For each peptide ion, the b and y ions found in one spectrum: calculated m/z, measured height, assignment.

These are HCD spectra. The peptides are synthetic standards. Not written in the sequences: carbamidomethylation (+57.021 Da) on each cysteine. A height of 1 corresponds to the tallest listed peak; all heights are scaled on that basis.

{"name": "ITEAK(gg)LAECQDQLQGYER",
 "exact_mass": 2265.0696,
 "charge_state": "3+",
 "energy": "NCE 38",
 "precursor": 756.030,
 "x": [175.119,215.139,304.162,329.182,344.182,383.198,415.219,467.225,524.246,652.305,657.357,765.389,770.441,841.478,893.448,970.520,1008.474,1136.533,1296.564,1425.606,1496.643,1609.728],
 "rel": [0.53,0.32,0.21,0.03,0.06,0.03,0.08,0.15,1.00,0.85,0.13,0.61,0.05,0.03,0.61,0.03,0.37,0.22,0.22,0.18,0.32,0.15],
 "ann": ["y1","b2","y2","b5^2+","b3","y6^2+","b4","y3","y4","y5","b5","y6","b6","b7","y7","b8","y8","y9","y10","y11","y12","y13"]}

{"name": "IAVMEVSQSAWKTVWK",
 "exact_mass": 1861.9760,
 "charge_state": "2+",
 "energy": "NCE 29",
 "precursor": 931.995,
 "x": [147.113,185.128,284.197,333.192,415.237,432.261,533.308,544.280,643.348,660.359,661.403,716.369,790.401,839.935,847.482,858.439,918.520,1005.552,1133.610,1220.642,1319.711,1431.730,1448.753,1530.798,1579.794],
 "rel": [0.31,0.57,0.69,0.76,0.08,0.12,0.24,0.43,0.18,0.12,0.21,0.09,0.47,0.31,0.24,0.09,0.21,0.43,0.25,1.00,0.47,0.08,0.38,0.21,0.35],
 "ann": ["y1","b2","b3","y2","b4","y3","y4","b5","b6","y11^2+","y5","b13^2+","y13^2+","y14^2+","y6","b8","y7","y8","y9","y10","y11","b13","y12","b14","y13"]}

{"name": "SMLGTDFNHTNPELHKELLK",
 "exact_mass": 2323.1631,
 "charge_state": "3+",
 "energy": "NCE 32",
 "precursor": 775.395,
 "x": [147.113,219.080,260.197,332.164,373.281,384.242,389.185,440.784,502.324,553.832,630.419,661.377,729.907,767.477,786.928,860.462,880.561,917.976,968.500,997.010,1009.604,1053.553,1089.536,1106.657,1218.521,1220.700,1321.747,1458.806],
 "rel": [0.18,1.00,0.09,0.13,0.13,0.04,0.05,0.04,0.17,0.11,0.14,0.05,0.12,0.20,0.08,0.16,0.13,0.21,0.21,0.96,0.04,0.63,0.03,0.31,0.03,0.13,0.14,0.06],
 "ann": ["y1","b2","y2","b3","y3","y6^2+","b4","y7^2+","y4","y9^2+","y5","y11^2+","y12^2+","y6","y13^2+","y14^2+","y7","y15^2+","y16^2+","y17^2+","y8","y18^2+","b19^2+","y9","b11","y10","y11","y12"]}

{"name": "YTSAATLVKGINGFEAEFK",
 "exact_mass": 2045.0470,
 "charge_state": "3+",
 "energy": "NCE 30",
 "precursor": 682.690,
 "x": [147.113,265.118,294.181,423.224,494.261,620.322,623.304,669.856,726.398,770.372,776.922,812.441,827.393,847.959,891.475,941.436,941.999,992.541,1111.542,1239.637],
 "rel": [0.25,0.40,0.41,0.03,0.12,0.23,0.06,0.15,0.15,0.05,0.35,0.41,0.12,0.31,1.00,0.23,0.31,0.04,0.49,0.23],
 "ann": ["y1","b2","y2","y3","y4","y11^2+","y5","y12^2+","y13^2+","y6","y14^2+","y15^2+","y7","y16^2+","y17^2+","y8","y18^2+","b10","y10","y11"]}